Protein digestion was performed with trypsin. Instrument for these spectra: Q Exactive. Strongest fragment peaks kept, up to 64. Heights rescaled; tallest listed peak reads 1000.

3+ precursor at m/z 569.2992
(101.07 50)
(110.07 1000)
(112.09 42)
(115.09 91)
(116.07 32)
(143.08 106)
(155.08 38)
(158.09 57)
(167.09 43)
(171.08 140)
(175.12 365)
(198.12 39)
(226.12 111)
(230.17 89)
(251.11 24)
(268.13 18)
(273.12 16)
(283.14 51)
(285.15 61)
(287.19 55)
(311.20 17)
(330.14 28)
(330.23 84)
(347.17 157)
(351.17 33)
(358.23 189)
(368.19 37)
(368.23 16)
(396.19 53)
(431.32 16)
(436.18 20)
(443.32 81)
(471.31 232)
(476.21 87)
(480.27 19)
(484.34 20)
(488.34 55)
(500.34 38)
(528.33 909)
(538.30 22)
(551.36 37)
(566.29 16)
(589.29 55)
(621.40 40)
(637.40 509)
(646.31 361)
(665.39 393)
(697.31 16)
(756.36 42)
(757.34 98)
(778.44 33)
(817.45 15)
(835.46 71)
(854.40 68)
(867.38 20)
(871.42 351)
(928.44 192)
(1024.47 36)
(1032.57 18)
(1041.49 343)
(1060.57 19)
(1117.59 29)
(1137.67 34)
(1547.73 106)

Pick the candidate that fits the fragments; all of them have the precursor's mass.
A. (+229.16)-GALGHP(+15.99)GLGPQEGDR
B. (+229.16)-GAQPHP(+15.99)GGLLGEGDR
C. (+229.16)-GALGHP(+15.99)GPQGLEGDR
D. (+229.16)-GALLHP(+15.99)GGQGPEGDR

C, sequence (+229.16)-GALGHP(+15.99)GPQGLEGDR. Series b and y, matched ions: 14 for A, 7 for B, 17 for C and 6 for D.

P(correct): 90%
Fragment annotation: y1 175.12, y3 347.17, y4 476.21, y5 589.29, y6 646.31, y8 871.42, y9 928.44, y10 1041.49, b1 287.19, b2 358.23, b3 471.31, b4 528.33, b5 665.39, b6 778.44, b7 835.46, b9 1060.57, b10 1117.59, y1-17 158.09, y2-17 273.12, y3-17 330.14, y7-18 756.36, y7-17 757.34, y8-17 854.40, y10-17 1024.47, b7-18 817.45, a2 330.23, a3 443.32, a4 500.34, a5 637.40, a9 1032.57, internal P(+15.99)G-28 143.08, internal GP 155.08, internal P(+15.99)G 171.08, internal PQ-28 198.12, internal PQ 226.12, internal HP(+15.99) 251.11, internal P(+15.99)GP 268.13, internal GPQ 283.14, internal P(+15.99)GPQ 396.19, internal P(+15.99)GPQGL 566.29, Imm-Q 101.07, Imm-H 110.07, Imm-R-17 112.09, tag ion 230.17